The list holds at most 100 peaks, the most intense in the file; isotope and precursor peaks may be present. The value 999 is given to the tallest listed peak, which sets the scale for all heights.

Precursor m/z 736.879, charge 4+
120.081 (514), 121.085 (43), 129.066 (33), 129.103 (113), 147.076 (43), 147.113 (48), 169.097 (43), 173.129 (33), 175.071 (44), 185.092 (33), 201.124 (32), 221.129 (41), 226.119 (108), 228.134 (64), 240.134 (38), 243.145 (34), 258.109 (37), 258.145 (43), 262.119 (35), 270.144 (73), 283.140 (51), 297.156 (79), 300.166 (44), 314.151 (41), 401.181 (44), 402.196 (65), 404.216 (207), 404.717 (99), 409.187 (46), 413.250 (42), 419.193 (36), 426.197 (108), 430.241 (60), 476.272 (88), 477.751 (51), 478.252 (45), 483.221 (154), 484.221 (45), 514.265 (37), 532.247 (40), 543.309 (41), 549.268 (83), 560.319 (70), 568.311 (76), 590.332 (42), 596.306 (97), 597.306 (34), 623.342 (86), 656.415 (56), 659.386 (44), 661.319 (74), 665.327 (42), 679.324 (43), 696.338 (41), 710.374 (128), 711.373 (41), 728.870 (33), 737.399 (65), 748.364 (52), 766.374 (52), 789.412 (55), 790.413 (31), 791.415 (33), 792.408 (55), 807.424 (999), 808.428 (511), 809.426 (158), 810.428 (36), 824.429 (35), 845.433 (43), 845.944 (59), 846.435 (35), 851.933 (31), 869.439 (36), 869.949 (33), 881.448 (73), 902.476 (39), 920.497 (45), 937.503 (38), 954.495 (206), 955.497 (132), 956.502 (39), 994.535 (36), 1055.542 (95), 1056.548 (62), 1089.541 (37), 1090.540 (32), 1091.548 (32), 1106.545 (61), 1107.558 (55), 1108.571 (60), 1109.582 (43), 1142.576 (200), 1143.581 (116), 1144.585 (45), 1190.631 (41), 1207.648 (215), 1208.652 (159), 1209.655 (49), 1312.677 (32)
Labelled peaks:
ion	m/z
imm. F	120.081
imm. F isotope	121.085
internal AG	129.066
y1-H2O	129.103
a2	147.076
y1	147.113
internal PA	169.097
internal SL-CO	173.129
b2	175.071
internal PS	185.092
internal SL	201.124
internal PAG	226.119
internal LN	228.134
internal NK	243.145
internal GAE	258.109
y2-H2O	258.145
internal NF	262.119
b3-H2O	270.144
internal PAGA	297.156
internal GNK	300.166
b4	402.196
y7²⁺	404.216
y7²⁺ isotope	404.717
internal NFF	409.187
internal LGNK	413.250
internal PSFS	419.193
internal PAGAE	426.197
y4	476.272
y8²⁺	477.751
y8²⁺ isotope	478.252
internal PAGAEG	483.221
internal PAGAEG isotope	484.221
b5-NH3	532.247
b5	549.268
y5	623.342
internal PSFSLE	661.319
b6	696.338
y6	710.374
y6 isotope	711.373
y14-NH3²⁺	748.364
y7-H2O	789.412
y7-H2O isotope	790.413
b7-H2O	791.415
y7	807.424
y7 isotope	808.428
y7 2nd isotope	809.426
y7 3rd isotope	810.428
b17²⁺	845.433
y17²⁺	869.439
y17²⁺ isotope	869.949
y8	954.495
y8 isotope	955.497
y8 2nd isotope	956.502
y9	1055.542
y9 isotope	1056.548
b10-NH3	1091.548
b10	1108.571
b10 isotope	1109.582
y10	1142.576
y10 isotope	1143.581
y10 2nd isotope	1144.585
b11-NH3	1190.631
b11	1207.648
b11 isotope	1208.652
b11 2nd isotope	1209.655
y12	1312.677
Best match: SSLNFFLGNKVPAGAEGLSTFPSFSLEK (90%)
Modifications: none; Explained intensity: 80%; Bond coverage: 16 of 27; Species: Homo sapiens; Neutral mass: 2943.487 Da; Order taken from the database: L3-N4, L7-K10, P12-E16, S25-E27

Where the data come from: Sample source (organism): Homo sapiens. The peptides come from proteins digested with trypsin. Fragmented using HCD.